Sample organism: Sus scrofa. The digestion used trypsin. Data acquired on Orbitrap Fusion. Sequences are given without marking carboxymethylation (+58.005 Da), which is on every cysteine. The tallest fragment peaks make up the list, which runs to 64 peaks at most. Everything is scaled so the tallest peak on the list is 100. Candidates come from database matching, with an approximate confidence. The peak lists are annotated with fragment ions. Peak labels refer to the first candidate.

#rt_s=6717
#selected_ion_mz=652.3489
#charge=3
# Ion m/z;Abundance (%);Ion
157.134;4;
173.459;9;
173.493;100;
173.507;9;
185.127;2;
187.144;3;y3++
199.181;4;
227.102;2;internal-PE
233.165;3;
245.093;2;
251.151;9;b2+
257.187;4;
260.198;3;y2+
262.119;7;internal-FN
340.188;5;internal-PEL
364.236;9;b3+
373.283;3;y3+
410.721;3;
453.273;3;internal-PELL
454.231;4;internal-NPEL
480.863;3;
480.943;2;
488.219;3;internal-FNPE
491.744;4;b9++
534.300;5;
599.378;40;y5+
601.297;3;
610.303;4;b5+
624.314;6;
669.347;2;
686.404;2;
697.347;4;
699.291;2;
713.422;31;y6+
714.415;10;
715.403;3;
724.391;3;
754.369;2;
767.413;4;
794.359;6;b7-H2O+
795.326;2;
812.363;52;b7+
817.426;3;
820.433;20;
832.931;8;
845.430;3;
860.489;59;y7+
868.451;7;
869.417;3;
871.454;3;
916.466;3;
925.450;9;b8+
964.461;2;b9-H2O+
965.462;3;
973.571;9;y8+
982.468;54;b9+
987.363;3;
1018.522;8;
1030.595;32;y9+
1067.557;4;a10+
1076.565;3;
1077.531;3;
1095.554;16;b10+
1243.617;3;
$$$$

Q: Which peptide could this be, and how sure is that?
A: IHLMN(+0.98)SDIGLFNPELLK (0.95)

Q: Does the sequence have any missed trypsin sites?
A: None.

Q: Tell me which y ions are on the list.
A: y2, y3, y5, y6, y7, y8 and y9.

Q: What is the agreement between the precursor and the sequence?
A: Referenced to the computed m/z of 652.3484, the error is +0.8 ppm.

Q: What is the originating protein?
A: BPI fold containing family B member 1 (BPIFB1, A0A4X1T1S8), residues 402 to 418.